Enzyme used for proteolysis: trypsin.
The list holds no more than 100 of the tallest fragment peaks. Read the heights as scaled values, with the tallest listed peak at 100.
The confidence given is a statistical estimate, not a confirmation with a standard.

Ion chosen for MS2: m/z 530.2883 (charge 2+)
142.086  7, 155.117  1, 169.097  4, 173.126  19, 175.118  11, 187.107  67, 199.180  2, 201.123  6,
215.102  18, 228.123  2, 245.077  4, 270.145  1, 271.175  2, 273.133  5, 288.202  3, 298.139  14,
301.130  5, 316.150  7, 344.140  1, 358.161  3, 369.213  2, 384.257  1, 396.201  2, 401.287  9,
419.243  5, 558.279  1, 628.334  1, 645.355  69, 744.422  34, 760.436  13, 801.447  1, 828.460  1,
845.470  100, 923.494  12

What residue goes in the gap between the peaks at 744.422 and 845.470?
Gap: 101.048 | Match: threonine (T) | Residue mass: 101.048

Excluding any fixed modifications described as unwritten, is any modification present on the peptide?
Modifications to report: none.

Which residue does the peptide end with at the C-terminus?
Arginine (R)

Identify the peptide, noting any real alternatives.
DVTVDELIR (99%)

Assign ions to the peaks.
173.126 -> internal-VT-CO, 175.118 -> y1, 187.107 -> a2, 201.123 -> internal-VT, 215.102 -> b2, 245.077 -> internal-DE, 271.175 -> y2-NH3, 288.202 -> y2, 298.139 -> b3-H2O, 316.150 -> b3, 358.161 -> internal-DEL, 384.257 -> y3-NH3, 401.287 -> y3, 628.334 -> y5-NH3, 645.355 -> y5, 744.422 -> y6, 845.470 -> y7

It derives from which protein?
Transcription and mRNA export factor ENY2 (ENY2, Q6NQ54), residues 76 to 84; the same sequence is also encoded elsewhere (other genes: 3).

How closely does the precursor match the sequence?
The error is +1.2 ppm relative to the theoretical m/z of 530.2877.

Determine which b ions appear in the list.
b2 and b3.